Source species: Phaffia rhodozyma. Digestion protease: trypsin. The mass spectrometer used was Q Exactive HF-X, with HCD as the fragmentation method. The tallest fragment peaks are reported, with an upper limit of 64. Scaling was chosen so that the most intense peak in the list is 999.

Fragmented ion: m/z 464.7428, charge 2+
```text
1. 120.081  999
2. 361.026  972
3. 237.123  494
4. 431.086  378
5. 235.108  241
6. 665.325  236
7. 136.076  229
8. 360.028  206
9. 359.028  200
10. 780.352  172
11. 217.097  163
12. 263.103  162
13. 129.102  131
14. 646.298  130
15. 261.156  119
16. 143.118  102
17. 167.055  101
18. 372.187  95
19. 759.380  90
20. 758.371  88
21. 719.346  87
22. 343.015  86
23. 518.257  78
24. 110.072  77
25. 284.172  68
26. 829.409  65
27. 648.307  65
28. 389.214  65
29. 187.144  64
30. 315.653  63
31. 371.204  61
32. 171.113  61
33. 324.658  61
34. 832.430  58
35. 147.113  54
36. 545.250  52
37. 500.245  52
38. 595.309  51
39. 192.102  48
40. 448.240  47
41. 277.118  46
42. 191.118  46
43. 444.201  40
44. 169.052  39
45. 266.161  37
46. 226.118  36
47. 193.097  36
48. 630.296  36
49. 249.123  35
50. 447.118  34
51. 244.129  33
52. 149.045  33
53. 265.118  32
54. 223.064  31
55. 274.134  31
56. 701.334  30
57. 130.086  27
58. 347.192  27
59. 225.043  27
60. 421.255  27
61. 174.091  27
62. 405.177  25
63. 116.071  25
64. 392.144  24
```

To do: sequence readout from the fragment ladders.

Neutral mass 927.471 Da (precursor m/z 464.7428, 2+).

Series: y; read from: C-terminus; start: water plus a proton (19.018):
y1 147.113: +128.095 = K
y3 347.192: +200.079 = possibly A + E
y4 448.240: +101.048 = T
y5 595.309: +147.069 = F
y6 758.371: +163.062 = Y
y7 829.409: +71.038 = A
From the last y ion to the intact peptide (MH+): 99.07 = V

Sequence with mass gaps: VAYFT{200.079}K.

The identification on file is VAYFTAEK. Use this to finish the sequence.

Gap 200.079 -> AE (200.080)
Total: 927.470 Da calculated, 927.471 Da from the precursor.

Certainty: secure, 99%
Fragment matches: {"y1 +K": 147.113, "y3 +AE": 347.192, "y4 +T": 448.240, "y5 +F": 595.309, "y6 +Y": 758.371, "y7 +A": 829.409, "b2 +VA": 171.113, "y1-H2O": 129.102, "y1-NH3": 130.086, "a2": 143.118, "immonium F": 120.081, "immonium Y": 136.076}
Another precursor seems to contribute: FDFEQNK (2+), giving y2 261.156, b2 263.103, y3 389.214, y4 518.257, y5 665.325, y6 780.352